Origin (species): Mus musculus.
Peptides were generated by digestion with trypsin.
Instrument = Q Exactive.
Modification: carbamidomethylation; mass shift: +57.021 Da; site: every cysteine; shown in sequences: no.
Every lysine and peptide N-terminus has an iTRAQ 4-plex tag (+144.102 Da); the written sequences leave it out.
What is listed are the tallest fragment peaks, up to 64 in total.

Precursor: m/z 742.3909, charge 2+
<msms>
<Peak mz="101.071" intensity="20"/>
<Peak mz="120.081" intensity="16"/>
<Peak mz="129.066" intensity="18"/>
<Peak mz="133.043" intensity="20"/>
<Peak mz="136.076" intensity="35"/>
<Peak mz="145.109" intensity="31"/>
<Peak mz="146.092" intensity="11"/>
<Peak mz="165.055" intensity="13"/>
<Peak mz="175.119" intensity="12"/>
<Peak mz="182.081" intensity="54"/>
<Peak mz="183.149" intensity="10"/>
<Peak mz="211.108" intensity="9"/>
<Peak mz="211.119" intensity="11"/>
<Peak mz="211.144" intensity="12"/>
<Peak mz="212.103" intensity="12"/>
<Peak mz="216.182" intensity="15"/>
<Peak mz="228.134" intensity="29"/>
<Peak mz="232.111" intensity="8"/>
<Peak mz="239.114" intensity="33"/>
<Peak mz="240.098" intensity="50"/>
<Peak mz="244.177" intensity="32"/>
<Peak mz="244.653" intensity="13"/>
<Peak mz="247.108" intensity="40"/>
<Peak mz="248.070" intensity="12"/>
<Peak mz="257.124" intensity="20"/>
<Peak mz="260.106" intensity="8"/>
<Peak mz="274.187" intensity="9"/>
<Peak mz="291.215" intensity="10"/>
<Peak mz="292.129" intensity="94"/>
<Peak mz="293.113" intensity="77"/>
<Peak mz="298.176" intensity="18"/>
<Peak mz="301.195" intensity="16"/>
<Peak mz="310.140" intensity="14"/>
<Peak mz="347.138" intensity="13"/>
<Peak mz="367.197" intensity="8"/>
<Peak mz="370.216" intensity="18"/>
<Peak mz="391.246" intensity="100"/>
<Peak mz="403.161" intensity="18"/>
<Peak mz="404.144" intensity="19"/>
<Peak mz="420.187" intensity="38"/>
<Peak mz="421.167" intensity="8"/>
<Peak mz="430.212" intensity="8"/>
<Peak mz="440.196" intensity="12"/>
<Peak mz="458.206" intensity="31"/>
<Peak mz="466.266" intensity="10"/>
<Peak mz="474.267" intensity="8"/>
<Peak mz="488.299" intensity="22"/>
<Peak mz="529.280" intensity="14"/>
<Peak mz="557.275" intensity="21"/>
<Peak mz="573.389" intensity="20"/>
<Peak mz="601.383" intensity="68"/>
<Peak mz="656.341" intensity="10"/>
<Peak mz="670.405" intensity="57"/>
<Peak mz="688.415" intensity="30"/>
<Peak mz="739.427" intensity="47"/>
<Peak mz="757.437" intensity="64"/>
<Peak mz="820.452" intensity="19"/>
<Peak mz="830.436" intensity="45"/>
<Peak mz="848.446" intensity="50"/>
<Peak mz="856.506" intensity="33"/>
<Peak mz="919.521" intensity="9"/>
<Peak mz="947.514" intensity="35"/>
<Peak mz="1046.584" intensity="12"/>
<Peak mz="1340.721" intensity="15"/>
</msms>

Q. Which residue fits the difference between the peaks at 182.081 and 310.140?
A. Taking the difference yields 128.059, in agreement with glutamine (Q), residue mass 128.059.

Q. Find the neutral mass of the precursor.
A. Take the m/z, subtract 1.00728, multiply what remains by 2, and you get 1482.767 Da.

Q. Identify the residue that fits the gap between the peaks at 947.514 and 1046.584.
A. The gap comes to 99.070. The residue that fits is valine (V), residue mass 99.068.

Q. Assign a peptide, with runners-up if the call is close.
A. VFPLSCVVQQY - 99%

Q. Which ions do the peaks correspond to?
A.
Q immonium 101.071
F immonium 120.081
C(cam) immonium 133.043
Y immonium 136.076
tag ion 145.109
y1 182.081
int PL-CO 183.149
int PL 211.144
a1 216.182
int VQ 228.134
int CV-CO 232.111
b1 244.177
int SC 248.070
int QQ 257.124
int CV 260.106
y2-H2O 292.129
y2-NH3 293.113
int PLS 298.176
y2 310.140
int SCV 347.138
b2 391.246
y3-H2O 420.187
y3-NH3 421.167
int PLSC 458.206
b3 488.299
int PLSCV 557.275
a4 573.389
b4 601.383
int PLSCVV 656.341
b5-H2O 670.405
b5 688.415
a6 820.452
b6-H2O 830.436
b6 848.446
a7 919.521
b7 947.514
b8 1046.584

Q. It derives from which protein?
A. Mannose-6-phosphate isomerase (Mpi, Q924M7), residues 6 to 16.